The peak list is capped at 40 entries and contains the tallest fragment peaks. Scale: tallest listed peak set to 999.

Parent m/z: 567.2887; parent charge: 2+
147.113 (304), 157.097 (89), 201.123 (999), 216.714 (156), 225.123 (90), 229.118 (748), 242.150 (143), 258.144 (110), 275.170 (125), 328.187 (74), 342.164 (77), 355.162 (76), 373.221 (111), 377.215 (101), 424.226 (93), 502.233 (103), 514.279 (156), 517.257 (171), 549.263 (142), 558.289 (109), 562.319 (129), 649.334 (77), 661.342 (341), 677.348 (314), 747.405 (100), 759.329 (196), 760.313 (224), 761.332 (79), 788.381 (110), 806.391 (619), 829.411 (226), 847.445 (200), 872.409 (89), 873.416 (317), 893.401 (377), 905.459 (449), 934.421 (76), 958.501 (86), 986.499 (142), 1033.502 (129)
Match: DLVEDSTVQK - 99%
Calculated monoisotopic mass: 1132.5612 Da
Precursor mass error: +1.5 ppm
Share of listed intensity explained: 50%
Bonds covered: 6 of 9
Protein: La ribonucleoprotein 4 (LARP4, F1MHD9)
Location: 574-583
Organism: Bos taurus
Observed mass: 1132.563 Da
Peak labels: 147.113 y1, 201.123 a2, 229.118 b2, 258.144 y2-17, 275.170 y2, 328.187 b3, 558.289 precursor-18^2, 562.319 y5, 677.348 y6, 788.381 y7-18, 806.391 y7, 905.459 y8

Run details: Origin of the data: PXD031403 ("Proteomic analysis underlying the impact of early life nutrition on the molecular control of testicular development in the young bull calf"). Species sampled: Bos taurus. Sample conditions: material: testes parenchyma. The proteins underwent trypsin digestion. Spectra were acquired by HCD fragmentation; the instrument was Q Exactive.